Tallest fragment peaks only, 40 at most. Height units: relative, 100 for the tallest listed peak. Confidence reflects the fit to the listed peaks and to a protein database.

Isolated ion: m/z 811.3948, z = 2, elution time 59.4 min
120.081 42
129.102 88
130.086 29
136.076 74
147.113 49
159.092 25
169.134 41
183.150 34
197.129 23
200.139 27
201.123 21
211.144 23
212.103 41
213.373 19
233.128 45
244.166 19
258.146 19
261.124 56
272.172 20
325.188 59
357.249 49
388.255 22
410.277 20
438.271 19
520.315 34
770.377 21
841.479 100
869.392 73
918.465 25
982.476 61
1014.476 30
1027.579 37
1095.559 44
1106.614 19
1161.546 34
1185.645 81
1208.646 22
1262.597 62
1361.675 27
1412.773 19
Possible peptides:
#1 YPVTFYDTDYPIK (0.99)
Molecular formula: C79H108N14O23 | Calculated mass: 1620.7712 Da | Precursor error: +2.4 ppm | Intensity explained: 40% | Bonds covered: 7 of 12
Assignments:
imm F 120.081
y1-H2O 129.102
y1-NH3 130.086
imm Y 136.076
y1 147.113
a2 233.128
b2 261.124
y3 357.249
y4 520.315
y8 1014.476
y9 1161.546
y10 1262.597
y11 1361.675

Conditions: Species sampled: Maribacter sp. MAR_2009_72. Sample conditions: strain: MAR_2009_72 (DSM 29384); material: cells; medium: HaHa_100V with 0.3 g/L casamino acids; treatment: galactose; dose: 2 g/L; time: harvest at OD600 0.25. The sample was digested using trypsin. Instrument and fragmentation method: Q Exactive HF, HCD.